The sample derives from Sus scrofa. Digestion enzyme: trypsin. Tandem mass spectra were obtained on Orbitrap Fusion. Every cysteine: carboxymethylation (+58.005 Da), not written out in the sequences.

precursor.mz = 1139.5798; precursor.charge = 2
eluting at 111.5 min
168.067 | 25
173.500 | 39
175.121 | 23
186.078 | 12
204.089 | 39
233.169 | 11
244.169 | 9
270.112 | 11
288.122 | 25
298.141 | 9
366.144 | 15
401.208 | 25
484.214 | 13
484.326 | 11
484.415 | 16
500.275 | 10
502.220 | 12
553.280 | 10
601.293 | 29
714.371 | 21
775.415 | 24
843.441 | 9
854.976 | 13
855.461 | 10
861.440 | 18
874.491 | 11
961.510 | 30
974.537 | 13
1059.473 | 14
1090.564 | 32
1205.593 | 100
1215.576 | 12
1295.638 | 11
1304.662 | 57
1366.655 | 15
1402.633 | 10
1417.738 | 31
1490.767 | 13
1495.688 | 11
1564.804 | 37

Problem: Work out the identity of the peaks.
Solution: y1 at 175.121, y7 at 775.415, y8 at 874.491, y9 at 961.510, y10 at 1090.564, y11 at 1205.593, y12 at 1304.662, y13 at 1417.738, y14 at 1564.804, b5 at 502.220, b6 at 601.293, b7 at 714.371, b8 at 861.440, b9 at 974.537, b3-H2O at 298.141, b5-H2O at 484.214, b8-H2O at 843.441

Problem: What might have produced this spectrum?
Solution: DSLADVIFLVDESVGTSQNLR, firm